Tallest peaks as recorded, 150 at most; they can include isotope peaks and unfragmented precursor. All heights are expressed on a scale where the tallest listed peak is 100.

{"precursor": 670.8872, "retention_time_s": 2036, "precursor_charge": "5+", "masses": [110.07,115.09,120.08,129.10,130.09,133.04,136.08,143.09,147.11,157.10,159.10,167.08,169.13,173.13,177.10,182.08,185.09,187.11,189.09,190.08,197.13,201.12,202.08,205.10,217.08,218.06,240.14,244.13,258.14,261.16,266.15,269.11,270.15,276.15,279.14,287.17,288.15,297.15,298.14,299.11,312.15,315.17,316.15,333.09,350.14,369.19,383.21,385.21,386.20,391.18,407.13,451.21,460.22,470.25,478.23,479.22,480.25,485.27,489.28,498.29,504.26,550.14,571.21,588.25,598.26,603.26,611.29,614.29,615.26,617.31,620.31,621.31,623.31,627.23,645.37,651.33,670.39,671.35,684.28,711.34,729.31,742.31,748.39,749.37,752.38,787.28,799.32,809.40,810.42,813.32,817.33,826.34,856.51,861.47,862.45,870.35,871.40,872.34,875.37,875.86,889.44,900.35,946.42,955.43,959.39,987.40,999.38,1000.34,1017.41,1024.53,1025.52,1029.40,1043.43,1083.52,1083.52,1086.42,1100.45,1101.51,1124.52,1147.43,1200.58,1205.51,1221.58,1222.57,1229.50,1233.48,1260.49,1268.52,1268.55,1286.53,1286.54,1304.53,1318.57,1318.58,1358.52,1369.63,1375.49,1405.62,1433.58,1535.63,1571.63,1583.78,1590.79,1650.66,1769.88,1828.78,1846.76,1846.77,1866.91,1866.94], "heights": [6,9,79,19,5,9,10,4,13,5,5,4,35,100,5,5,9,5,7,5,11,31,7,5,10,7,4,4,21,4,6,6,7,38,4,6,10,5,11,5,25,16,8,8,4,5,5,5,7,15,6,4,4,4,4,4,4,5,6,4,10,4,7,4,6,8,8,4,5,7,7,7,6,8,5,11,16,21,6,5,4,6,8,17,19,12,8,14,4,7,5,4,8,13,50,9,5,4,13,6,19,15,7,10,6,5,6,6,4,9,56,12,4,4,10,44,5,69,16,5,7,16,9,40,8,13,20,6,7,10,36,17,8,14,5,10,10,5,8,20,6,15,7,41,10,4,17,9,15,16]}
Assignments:
- 147.11: y1 +K
- 276.15: y2 +E
- 391.18: y3 +D
- 504.26: y4 +L
- 651.33: y5 +F
- 752.38: y6 +T
- 889.44: y7 +H
- 297.15: y7+++
- 1101.51: y9 +PD
- 1318.57: y11 +GC[+57.0215]
- 1535.63: y13 +GC[+57.0215]
- 1650.66: y14 +D
- 875.37: y15++ +V
- 1846.77: y16 +P
- 201.12: b2 +SL
- 288.15: b3 +S
- 603.26: b6 +EAD
- 987.40: b9 +SHC[+57.0215]
- 1100.45: b10 +L
- 1229.50: b11 +E
- 615.26: b11++
- 1286.53: b12 +G
- 1433.58: b13 +F
- 129.10: y1-H2O
- 130.09: y1-NH3
- 258.14: y2-H2O
- 244.13: y4-NH3++
- 1083.52: y9-H2O
- 817.33: y14-NH3++
- 1828.78: y16-H2O
- 270.15: b3-H2O
- 1268.52: b12-H2O
- 173.13: a2
- 959.39: a9
- 312.15: int. PVD
- 333.09: int. DGC[+57.0215]
- 598.26: int. PDHTF
- 711.34: int. PDHTFL
- 110.07: H immonium
- 120.08: F immonium
- 133.04: C(cam) immonium
Assignment: SLSEADSHC[+57.0215]LEGFAPVDGC[+57.0215]GC[+57.0215]PDHTFLDEK
Chance of being right: 99%
PTMs: carbamidomethylation on C9, carbamidomethylation on C19 and carbamidomethylation on C21; Theoretical neutral mass: 3349.3962 Da; Precursor mass error: +1.0 ppm; Explained intensity: 40%; Bond coverage: 21 of 29; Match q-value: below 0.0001; From protein: Mucin-2 (MUC2, Q02817); Protein positions: 680-709; Species: Homo sapiens; Observed mass: 3349.400 Da
Looks chimeric with: NTVYLQMNSLR, 2+, precursor 669.84. Ions: b3 315.17, b4 478.23, y4 489.28, y8 1024.53

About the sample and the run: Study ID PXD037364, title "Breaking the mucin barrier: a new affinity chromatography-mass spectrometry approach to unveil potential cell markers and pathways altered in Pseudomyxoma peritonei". Species listed for the study: Homo sapiens and Trypanosoma cruzi cruzi. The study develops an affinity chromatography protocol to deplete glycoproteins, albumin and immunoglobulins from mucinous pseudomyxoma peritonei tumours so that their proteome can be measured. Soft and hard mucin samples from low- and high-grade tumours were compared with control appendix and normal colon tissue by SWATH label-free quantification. Enzyme: trypsin. Instrument | TripleTOF 6600.